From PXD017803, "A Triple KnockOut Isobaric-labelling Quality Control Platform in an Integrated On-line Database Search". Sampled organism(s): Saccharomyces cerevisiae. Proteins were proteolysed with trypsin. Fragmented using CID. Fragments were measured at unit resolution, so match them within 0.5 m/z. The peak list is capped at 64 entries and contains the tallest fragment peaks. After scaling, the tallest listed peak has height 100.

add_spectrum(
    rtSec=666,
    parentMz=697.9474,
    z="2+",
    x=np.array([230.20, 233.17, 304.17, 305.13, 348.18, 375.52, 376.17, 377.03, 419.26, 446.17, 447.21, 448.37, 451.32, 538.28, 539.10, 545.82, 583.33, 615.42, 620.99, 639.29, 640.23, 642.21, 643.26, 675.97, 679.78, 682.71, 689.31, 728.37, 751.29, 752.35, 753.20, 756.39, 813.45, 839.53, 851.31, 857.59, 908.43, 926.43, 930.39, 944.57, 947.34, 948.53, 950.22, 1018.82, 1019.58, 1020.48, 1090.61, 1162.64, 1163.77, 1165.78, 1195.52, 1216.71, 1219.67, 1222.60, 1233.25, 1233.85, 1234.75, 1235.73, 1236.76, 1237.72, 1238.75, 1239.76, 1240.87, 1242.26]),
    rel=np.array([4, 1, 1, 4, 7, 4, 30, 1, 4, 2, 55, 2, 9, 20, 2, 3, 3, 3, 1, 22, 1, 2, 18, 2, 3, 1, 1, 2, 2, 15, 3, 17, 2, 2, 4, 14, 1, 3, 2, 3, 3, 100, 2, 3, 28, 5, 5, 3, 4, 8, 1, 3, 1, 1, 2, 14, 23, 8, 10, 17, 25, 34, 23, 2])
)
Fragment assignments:
451.32,y1
538.28,y2
639.29,y3
752.35,y4
948.53,y6
1019.58,y7
376.17,b1
447.21,b2
643.26,b4
756.39,b5
857.59,b6
944.57,b7
926.43,b7-H2O
348.18,a1
419.26,a2
615.42,a4
377.03,b1 isotope
448.37,b2 isotope
539.10,y2 isotope
640.23,y3 isotope
753.20,y4 isotope
1020.48,y7 isotope
Match: (+304.21)-AAPVLTSK(+304.21) (confidence 0.99)
Monoisotopic mass: 1393.8754 Da
Mass error: +3.5 ppm
Explained intensity: 60%
Cleavages seen: 6 of 7
Protein match: Arginine biosynthesis bifunctional protein ArgJ, mitochondrial (ARG7, Q04728)
Protein's organism: Saccharomyces cerevisiae
Observed mass: 1393.880 Da